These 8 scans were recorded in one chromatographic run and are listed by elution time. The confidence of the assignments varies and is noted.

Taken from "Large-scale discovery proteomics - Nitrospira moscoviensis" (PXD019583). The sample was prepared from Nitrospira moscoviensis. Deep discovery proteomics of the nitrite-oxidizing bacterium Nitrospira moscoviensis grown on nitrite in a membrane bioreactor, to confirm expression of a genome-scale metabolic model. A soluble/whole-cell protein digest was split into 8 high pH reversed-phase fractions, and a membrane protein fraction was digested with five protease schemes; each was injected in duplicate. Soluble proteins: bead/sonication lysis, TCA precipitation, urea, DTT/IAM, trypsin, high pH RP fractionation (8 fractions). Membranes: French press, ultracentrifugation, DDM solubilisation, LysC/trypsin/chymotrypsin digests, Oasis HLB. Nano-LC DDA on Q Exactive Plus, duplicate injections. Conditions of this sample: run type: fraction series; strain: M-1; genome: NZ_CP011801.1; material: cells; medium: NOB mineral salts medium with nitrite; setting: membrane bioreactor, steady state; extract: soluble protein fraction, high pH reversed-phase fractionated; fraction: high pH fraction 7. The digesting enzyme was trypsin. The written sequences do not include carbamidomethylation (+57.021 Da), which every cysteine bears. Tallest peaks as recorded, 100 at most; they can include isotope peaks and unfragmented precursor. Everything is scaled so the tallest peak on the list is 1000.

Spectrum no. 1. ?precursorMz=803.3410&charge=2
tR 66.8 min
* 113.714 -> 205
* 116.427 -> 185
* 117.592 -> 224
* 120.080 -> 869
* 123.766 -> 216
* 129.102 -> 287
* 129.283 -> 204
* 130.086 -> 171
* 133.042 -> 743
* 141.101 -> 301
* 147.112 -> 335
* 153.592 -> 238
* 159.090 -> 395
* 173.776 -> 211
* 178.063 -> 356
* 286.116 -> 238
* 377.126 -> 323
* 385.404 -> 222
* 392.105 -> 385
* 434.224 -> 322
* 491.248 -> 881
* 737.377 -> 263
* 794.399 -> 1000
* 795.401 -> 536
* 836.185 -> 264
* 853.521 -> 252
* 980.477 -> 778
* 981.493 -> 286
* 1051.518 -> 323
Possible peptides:
#1 FSCCAWGFVGGTEK [99%]
Precursor mass error: -4.8 ppm | Species: Nitrospira moscoviensis | Precursor neutral mass: 1604.667 Da | Peptide ends: one end was not made by the enzyme
Annotated peaks:
147.11: y1 +K
434.22: y4 +GTE
491.25: y5 +G
737.38: y7 +FV
794.40: y8 +G
980.48: y9 +W
1051.52: y10 +A
129.10: y1-18
130.09: y1-17
377.13: b3-18
392.11: int. CCA
120.08: imm F
133.04: imm C(cam)
159.09: imm W
795.40: y8 M+1

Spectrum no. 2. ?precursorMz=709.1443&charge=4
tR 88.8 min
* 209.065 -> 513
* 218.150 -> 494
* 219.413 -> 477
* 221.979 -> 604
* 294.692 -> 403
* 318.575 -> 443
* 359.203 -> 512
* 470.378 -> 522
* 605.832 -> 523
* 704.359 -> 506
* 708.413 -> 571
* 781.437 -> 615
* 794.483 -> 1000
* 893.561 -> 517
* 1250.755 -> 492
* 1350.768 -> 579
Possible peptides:
#1 EKRPAVIVVQEWWGLTDHIKDIAK at M+2 [55%]
Precursor neutral mass: 2832.548 Da (M+2 peak)
Annotated peaks:
218.15: y2 +AK
605.83: y11^2
794.48: b7
893.56: b8 +V

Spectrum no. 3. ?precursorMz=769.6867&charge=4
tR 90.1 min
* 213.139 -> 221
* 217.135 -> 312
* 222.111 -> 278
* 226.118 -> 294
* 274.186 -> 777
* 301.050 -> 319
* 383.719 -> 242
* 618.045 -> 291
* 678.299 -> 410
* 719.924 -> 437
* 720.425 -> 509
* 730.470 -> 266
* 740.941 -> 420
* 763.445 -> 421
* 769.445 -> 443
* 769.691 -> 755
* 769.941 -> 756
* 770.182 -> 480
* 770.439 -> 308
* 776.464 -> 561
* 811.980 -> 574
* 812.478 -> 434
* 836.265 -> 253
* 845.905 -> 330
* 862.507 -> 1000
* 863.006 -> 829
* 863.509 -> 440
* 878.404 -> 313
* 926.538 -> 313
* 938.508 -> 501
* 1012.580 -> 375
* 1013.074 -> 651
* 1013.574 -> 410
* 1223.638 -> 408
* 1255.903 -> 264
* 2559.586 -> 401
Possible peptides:
#1 DARPQIASVLGDKTALVITENIRPVLER at M+1 [90%]
Species: Nitrospira moscoviensis | Precursor neutral mass: 3074.718 Da (M+1 peak)
Annotated peaks:
719.92: y12^2
776.46: y13^2 +L
811.98: y14^2 +A
862.51: y15^2 +T
618.05: y16^3 +K
1012.58: y18^2 +GD
938.51: b9
1223.64: b12 +LGD
226.12: int. PQ
720.43: y12^2 M+1
812.48: y14^2 M+1
863.01: y15^2 M+1
863.51: y15^2 M+2
1013.07: y18^2 M+1
1013.57: y18^2 M+2

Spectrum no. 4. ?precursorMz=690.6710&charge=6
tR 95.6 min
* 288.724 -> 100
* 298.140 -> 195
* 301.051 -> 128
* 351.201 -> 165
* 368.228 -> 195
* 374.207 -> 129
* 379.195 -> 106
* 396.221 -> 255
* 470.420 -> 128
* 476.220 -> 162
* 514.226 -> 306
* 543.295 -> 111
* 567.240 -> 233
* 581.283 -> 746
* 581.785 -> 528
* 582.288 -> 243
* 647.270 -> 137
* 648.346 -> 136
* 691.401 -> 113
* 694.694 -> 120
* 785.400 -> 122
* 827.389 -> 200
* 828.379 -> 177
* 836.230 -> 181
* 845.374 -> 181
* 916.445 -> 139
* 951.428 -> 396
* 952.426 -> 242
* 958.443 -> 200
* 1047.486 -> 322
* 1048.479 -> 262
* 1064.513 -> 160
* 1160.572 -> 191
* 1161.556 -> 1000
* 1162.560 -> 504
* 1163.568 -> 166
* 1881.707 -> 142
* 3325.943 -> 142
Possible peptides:
#1 EGPEATPYLPNAIFTTNPFVRPDDYGIPITAQHHDDK at M+2 [55%]
Precursor neutral mass: 4137.982 Da (M+2 peak)
Annotated peaks:
514.23: y4
951.43: y8
476.22: y8^2
1064.51: y9 +I
1161.56: y10 +P
581.28: y10^2
845.37: b8
958.44: b9 +L
1047.49: y9-17
567.24: b6-18
298.14: int. PEA
374.21: int. PYL
396.22: int. LPNA
543.30: int. PNAIF
648.35: int. PITAQH
581.79: y10^2 M+1
582.29: y10^2 M+2
952.43: y8 M+1
1162.56: y10 M+1
1163.57: y10 M+2

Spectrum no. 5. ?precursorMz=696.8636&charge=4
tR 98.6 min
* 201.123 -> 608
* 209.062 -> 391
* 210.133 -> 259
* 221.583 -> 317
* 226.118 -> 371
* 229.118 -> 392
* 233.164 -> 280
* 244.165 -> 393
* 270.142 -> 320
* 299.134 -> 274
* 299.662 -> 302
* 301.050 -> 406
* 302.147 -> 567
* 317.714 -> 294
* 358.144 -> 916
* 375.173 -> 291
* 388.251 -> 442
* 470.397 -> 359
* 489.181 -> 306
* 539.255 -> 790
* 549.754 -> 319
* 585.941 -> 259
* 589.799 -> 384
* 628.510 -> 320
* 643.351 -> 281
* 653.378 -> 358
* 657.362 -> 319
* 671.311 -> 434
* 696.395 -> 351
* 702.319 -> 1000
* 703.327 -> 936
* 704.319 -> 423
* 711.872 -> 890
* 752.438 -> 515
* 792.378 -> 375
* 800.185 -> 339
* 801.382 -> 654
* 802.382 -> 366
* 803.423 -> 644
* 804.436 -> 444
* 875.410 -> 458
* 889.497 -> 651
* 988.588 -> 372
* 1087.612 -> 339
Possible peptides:
#1 AATFLSSLEDLNVGDYVVHVQHGLAK at M+1 [60%]
Precursor neutral mass: 2783.425 Da (M+1 peak)
Annotated peaks:
388.25: y4
653.38: y6 +QH
752.44: y7 +V
889.50: y8 +H
988.59: y9 +V
1087.61: y10 +V
711.87: y13^2 +GDY
201.12: y2-17
226.12: b3-18

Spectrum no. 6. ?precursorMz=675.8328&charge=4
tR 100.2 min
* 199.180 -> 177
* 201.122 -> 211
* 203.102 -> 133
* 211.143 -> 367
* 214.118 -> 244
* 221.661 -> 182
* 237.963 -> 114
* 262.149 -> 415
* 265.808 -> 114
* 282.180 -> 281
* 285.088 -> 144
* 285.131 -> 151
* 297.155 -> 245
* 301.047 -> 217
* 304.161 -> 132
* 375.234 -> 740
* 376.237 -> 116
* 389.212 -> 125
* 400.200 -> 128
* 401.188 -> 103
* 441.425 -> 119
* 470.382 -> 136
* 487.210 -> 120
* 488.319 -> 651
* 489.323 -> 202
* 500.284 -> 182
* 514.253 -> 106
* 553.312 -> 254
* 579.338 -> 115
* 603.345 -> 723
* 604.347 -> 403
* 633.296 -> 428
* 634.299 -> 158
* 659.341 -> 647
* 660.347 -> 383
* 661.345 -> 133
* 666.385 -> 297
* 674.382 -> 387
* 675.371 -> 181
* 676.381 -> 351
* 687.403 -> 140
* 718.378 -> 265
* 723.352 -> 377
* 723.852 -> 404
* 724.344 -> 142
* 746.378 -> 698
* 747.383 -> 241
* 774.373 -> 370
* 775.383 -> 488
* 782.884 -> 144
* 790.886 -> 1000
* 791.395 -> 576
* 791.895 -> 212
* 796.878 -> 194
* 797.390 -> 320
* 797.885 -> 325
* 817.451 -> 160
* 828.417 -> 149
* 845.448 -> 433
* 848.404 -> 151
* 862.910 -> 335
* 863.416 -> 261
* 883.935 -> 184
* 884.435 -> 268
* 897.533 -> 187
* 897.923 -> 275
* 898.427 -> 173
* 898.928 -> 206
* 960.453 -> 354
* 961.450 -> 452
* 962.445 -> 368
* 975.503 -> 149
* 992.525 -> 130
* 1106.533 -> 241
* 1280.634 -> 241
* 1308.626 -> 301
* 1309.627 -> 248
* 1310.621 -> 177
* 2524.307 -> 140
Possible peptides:
#1 SERPYIVFCGVHFMAETADILSR at M+2 [99%]
Species: Nitrospira moscoviensis | Precursor neutral mass: 2699.302 Da (M+2 peak)
Annotated peaks:
262.15: y2 +SR
375.23: y3 +L
488.32: y4 +I
603.35: y5 +D
975.50: y9
1106.53: y10 +M
633.30: b5
746.38: b6 +I
845.45: b7 +V
992.53: b8 +F
1308.63: b11 +CGV
723.35: b12^2 +H
796.88: b13^2 +F
897.92: b15^2 +MA
828.42: b7-17
817.45: a7
1280.63: a11
487.21: int. HFMA
376.24: y3 M+1
489.32: y4 M+1
604.35: y5 M+1
634.30: b5 M+1
723.85: b12^2 M+1
747.38: b6 M+1
898.43: b15^2 M+1
898.93: b15^2 M+2
1309.63: b11 M+1
1310.62: b11 M+2

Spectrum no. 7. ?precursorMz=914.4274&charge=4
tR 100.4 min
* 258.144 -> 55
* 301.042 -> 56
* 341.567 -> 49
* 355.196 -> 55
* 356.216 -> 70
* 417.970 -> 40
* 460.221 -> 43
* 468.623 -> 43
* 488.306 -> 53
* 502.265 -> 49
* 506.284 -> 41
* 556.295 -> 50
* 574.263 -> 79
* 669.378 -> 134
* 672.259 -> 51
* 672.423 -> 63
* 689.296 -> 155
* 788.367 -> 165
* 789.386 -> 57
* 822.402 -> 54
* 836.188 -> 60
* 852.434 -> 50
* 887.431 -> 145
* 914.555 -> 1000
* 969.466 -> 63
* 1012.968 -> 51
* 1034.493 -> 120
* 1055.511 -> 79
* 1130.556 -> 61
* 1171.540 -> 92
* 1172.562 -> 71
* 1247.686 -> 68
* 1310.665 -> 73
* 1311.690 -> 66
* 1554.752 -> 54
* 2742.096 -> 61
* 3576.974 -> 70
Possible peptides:
#1 GASLLHGGEFMAPMYGLCVDQQGSLFVVDNGNNR at M+1 [90%]
Species: Nitrospira moscoviensis | Precursor neutral mass: 3653.680 Da (M+1 peak)
Annotated peaks:
460.22: y4
574.26: y5 +N
689.30: y6 +D
788.37: y7 +V
887.43: y8 +V
1034.49: y9 +F
822.40: b9
969.47: b10 +F
1171.54: b12 +MA
672.26: y6-17
1130.56: y10-17
258.14: int. GSL

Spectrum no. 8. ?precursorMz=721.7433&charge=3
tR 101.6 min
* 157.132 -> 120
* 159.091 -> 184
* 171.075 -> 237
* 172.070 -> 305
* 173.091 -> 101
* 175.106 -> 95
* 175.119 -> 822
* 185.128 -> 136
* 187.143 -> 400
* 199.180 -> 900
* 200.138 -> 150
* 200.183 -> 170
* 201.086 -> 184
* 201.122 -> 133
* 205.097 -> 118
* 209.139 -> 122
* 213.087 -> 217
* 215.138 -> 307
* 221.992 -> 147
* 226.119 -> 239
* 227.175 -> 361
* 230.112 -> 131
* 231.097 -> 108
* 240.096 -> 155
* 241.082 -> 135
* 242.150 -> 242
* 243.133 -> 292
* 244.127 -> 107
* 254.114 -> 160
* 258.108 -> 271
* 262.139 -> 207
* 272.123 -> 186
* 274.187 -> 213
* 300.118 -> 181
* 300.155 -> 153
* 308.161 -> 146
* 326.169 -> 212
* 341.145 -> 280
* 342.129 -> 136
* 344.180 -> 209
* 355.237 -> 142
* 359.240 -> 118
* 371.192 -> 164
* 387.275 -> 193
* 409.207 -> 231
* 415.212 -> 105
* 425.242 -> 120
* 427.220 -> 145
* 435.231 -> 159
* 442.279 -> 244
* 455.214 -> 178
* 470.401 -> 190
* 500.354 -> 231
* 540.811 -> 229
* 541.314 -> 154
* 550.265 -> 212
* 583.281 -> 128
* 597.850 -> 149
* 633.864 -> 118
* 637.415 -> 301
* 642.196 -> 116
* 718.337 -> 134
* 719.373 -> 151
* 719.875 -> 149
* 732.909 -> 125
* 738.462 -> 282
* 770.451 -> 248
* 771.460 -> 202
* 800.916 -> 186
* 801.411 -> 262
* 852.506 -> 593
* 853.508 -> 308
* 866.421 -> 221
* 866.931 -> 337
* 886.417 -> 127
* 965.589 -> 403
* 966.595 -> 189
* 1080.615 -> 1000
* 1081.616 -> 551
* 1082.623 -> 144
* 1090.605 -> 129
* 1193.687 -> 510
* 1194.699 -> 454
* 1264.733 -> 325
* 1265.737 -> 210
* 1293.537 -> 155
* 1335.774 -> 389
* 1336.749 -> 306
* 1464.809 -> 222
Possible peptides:
#1 LLQETIEAAIDINTHLLVR at M+1 [99%]
Species: Nitrospira moscoviensis | Precursor neutral mass: 2162.208 Da (M+1 peak)
Annotated peaks:
175.12: y1 +R
274.19: y2 +V
387.28: y3 +L
500.35: y4 +L
637.42: y5 +H
738.46: y6 +T
852.51: y7 +N
965.59: y8 +I
1080.62: y9 +D
540.81: y9^2
1193.69: y10 +I
1264.73: y11 +A
1335.77: y12 +A
1464.81: y13 +E
732.91: y13^2
227.18: b2 +LL
355.24: b3 +Q
199.18: a2
1081.62: p^2
254.11: int. EAA-18
272.12: int. EAA
300.16: int. AID
326.17: int. ETI-18
344.18: int. ETI
371.19: int. LQE
200.18: a2 M+1
541.31: y9^2 M+1
853.51: y7 M+1
966.60: y8 M+1
1194.70: y10 M+1
1265.74: y11 M+1